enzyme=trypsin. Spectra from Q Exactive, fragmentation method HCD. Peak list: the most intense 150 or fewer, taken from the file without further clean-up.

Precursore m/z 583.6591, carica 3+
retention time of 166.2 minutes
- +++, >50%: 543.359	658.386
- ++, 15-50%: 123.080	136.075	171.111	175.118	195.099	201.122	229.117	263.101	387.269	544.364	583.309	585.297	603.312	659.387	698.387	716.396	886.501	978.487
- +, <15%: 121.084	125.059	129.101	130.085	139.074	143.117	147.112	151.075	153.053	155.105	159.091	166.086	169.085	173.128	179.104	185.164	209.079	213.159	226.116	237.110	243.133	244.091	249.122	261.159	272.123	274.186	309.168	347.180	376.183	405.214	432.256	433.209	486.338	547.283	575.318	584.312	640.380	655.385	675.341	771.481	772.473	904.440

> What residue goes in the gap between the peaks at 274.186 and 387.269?
gap=113.083; residue=leucine or isoleucine (L/I); residue mass=113.084

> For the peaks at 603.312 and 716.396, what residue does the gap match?
Peak-to-peak difference 113.084; matches leucine or isoleucine (L/I), residue mass 113.084.

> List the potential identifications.
SPTFGLLFDIDGVLVR [high, 99%]

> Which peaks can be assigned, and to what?
658.386 (y6); 543.359 (y5); 175.118 (y1); 387.269 (y3); 659.387 (y6 isotope); 201.122 (int DI-CO); 544.364 (y5 isotope); 603.312 (b6); 978.487 (b9); 716.396 (b7); 886.501 (y8); 263.101 (int FD); 229.117 (int DI); 698.387 (b7-H2O); 585.297 (b6-H2O); 171.111 (int GL); 274.186 (y2); 185.164 (int VL-CO); 143.117 (int GL-CO); 261.159 (int LF); 272.123 (int DGV); 376.183 (int LFD); 575.318 (a6); 405.214 (a4); 213.159 (int VL); 433.209 (b4); 486.338 (y4); 640.380 (y6-H2O); 249.122 (int TF)

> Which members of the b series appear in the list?
b4, b6, b7 and b9.

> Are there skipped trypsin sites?
Missed cleavages: none.

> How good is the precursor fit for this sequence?
The error is +2.6 ppm, given a calculated m/z of 583.6576.

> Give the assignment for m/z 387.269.
m/z 387.269 is labelled y3, which refers to the last 3 residues (LVR), charge 1+.